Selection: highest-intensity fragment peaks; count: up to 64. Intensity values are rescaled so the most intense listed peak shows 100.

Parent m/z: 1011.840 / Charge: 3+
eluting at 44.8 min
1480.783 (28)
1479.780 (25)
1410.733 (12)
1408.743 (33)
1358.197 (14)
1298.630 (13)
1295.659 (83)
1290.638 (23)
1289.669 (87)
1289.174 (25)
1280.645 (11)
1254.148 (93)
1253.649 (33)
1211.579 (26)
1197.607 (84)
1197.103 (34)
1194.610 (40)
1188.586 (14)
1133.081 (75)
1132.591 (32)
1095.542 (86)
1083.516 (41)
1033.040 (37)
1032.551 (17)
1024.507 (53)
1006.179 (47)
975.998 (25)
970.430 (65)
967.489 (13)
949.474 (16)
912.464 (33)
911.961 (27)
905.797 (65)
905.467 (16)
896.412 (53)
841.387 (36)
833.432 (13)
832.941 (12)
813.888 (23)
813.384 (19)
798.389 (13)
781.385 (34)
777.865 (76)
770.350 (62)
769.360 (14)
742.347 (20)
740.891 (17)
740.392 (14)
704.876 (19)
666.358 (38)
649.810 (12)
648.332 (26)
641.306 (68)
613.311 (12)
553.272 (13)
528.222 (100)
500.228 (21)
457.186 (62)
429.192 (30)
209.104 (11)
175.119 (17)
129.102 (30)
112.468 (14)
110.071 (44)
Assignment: STMHALEAEIQSANAAITVAKDDLNYTR
ID confidence: 0.99
Molecular formula: C128H209N37O46S; Matched intensity: 79%; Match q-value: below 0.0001; Source protein: Efflux transporter, RND family, MFP subunit (Amuc_2029, B2UP68); Taxon: Akkermansia muciniphila; Observed mass: 3032.498 Da; Stretches of unproven order: S1-M3, N25-T27
Annotation: b5 528.222; y23^2 M+1 1254.148; y9 1095.542; y22^2 M+1 1197.607; y11 1295.659; b15^2 777.865; b6 641.306; b9 970.430; b4 457.186; b7 770.350; y7 896.412; y8 1024.507; imm. H 110.071; b10 1083.516; y10 1194.610; y5 666.358; b8 841.387; y6 781.385; y22^2 1197.103; y23^2 1253.649; y17^2 M+1 912.464; y12 1408.743; y21^2 1132.591; a4 429.192; y13 M+1 1480.783; y17^2 911.961; y11^2 648.332; b11 1211.579; y18^2 975.998; y13 1479.780; y24^2 1289.174; b16^2 M+1 813.888; a5 500.228; b14^2 742.347; y12^2 704.876; b16^2 813.384; y13^2 M+1 740.891; y1 175.119; y25^3 905.467; y22-17^2 1188.586; b15-17^2 769.360; y13^2 740.392; y18-17^2 967.489; y4 553.272; b12^2 649.810; y15^2 832.941; a6 613.311; internal-HA 209.104; y24-17^2 1280.645

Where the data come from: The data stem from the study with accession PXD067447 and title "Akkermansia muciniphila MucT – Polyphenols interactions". Organism(s): Akkermansia muciniphila ATCC BAA-835. Sample conditions: strain: MucT (ATCC BAA-835); material: cells; medium: basal medium; treatment: vehicle control; time: 21 h. Digestion was done with trypsin. Peptides were fragmented with HCD and the spectra were recorded on Orbitrap Exploris 480.